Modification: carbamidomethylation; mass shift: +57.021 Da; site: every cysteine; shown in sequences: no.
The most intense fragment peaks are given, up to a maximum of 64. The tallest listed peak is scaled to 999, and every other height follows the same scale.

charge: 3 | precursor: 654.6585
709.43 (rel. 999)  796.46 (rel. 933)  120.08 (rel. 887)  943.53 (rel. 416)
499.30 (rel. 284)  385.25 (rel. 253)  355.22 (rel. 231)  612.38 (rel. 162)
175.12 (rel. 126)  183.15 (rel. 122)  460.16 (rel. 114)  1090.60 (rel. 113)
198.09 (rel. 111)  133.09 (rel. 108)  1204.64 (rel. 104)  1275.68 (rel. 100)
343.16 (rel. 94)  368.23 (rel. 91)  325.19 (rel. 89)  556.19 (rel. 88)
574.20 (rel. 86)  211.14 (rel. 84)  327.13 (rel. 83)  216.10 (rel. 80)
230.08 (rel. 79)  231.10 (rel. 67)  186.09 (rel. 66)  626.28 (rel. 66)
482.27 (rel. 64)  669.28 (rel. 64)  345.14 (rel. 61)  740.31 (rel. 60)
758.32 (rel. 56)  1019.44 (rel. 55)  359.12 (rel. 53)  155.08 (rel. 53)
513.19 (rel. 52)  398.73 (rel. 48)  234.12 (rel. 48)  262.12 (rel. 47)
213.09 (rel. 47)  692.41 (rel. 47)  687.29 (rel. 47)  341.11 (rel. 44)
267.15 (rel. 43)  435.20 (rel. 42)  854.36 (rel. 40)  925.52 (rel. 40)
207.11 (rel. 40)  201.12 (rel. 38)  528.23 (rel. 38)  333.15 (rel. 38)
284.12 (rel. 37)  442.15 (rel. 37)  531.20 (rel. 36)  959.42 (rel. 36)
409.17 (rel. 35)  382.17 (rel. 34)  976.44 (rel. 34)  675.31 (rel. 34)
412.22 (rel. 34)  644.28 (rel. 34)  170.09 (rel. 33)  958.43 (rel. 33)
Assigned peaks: [(120.08, "imm(F)"), (175.12, "y1"), (183.15, "int(PL-CO)"), (186.09, "int(AN)"), (198.09, "b2-H2O"), (211.14, "int(PL)"), (213.09, "int(TE-H2O)"), (216.10, "b2"), (230.08, "int(ND)"), (231.10, "int(TE)"), (234.12, "int(NF-CO)"), (262.12, "int(NF)"), (325.19, "int(PLN)"), (327.13, "b3-H2O"), (333.15, "int(ANF)"), (341.11, "int(END-H2O)"), (343.16, "int(NDI)"), (345.14, "b3"), (355.22, "y6++"), (359.12, "int(END)"), (368.23, "y3-NH3"), (382.17, "int(FFS)"), (385.25, "y3"), (398.73, "y7++"), (412.22, "int(SPLN)"), (442.15, "b4-NH3"), (460.16, "int(TEND)"), (482.27, "y4-NH3"), (499.30, "y4"), (556.19, "b5-H2O"), (574.20, "b5"), (612.38, "y5"), (669.28, "b6-H2O"), (687.29, "b6"), (692.41, "y6-NH3"), (709.43, "y6"), (740.31, "b7-H2O"), (758.32, "b7"), (796.46, "y7"), (854.36, "b8-H2O"), (925.52, "y8-H2O"), (943.53, "y8"), (1019.44, "b9"), (1090.60, "y9"), (1204.64, "y10"), (1275.68, "y11")]
Candidates, best first: {"(+43.01)-ATENDIANFFSPLNPIR": "very high, 99%"}
Modified residues: carbamylation on the N-terminus; Formula: C87H132N24O28; Calculated monoisotopic mass: 1960.9643 Da; Precursor error: -5.4 ppm; Matched intensity: 90%; Cleavages seen: 13 of 16; Protein match: Heterogeneous nuclear ribonucleoprotein H3 (HNRNPH3, P31942); Observed mass: 1960.954 Da; Stretches of unproven order: A1-T2, N4-D5, P15-I16

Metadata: The sample is from Homo sapiens. Recorded for this sample: run type: fraction series; strain: HEK293; material: cells; dose: 1 mg peptide; fraction: 01. The proteins had been digested by trypsin. Fragment ions were generated by HCD.